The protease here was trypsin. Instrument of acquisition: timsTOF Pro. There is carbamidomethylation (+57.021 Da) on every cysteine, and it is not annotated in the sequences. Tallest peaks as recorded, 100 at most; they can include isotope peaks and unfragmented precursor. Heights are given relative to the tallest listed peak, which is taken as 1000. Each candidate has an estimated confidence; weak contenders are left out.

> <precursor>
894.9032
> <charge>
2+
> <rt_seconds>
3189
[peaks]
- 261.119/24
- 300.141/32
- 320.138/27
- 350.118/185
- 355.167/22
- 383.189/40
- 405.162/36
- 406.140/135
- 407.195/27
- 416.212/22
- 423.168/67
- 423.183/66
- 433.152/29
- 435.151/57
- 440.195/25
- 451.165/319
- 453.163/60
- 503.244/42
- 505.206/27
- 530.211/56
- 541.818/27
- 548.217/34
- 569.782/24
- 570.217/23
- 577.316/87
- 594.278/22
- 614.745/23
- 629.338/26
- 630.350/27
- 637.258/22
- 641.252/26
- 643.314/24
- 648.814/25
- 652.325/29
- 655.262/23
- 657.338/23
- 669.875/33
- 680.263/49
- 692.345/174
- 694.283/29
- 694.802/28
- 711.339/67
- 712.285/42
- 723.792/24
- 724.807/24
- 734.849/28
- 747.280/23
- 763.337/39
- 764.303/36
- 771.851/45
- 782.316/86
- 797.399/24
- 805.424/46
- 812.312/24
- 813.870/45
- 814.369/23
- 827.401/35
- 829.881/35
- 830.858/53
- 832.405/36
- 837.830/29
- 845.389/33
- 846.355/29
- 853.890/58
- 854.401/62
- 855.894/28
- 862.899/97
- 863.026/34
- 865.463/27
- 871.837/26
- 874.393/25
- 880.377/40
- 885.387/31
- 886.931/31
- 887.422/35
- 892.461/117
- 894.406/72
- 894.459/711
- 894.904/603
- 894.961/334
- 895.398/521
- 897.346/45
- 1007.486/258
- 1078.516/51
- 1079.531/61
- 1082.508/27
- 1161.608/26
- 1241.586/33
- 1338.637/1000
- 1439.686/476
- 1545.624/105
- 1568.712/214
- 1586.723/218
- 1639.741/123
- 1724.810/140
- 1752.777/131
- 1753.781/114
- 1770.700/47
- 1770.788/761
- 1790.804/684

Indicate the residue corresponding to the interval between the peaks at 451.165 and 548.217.
For a gap of 97.052, the match is proline (P), with residue mass 97.053.

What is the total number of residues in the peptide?
It has 16 residues.

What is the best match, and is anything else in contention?
MAM(ox)TPYADSLDSETLK
How sure: 85%
Alternatives: M(ox)AMTPYADSLDSETLK (10%)
The doubt is over which residue is modified.

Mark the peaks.
mz,ion
577.316,y5
692.345,y6
805.424,y7
892.461,y8
1007.486,y9
1078.516,y10
1241.586,y11
1338.637,y12
1439.686,y13
1586.723,y14
350.118,b3
451.165,b4
548.217,b5
782.316,b7
897.346,b8
711.339,y13-H2O++
1568.712,y14-H2O
1639.741,y15-H2O
433.152,b4-H2O
530.211,b5-H2O
764.303,b7-H2O
423.168,a4
862.899,prec-CH4SO++
894.904,prec++
895.398,prec++ isotope

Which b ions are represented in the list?
b3, b4, b5, b7 and b8.

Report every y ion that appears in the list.
y5, y6, y7, y8, y9, y10, y11, y12, y13 and y14.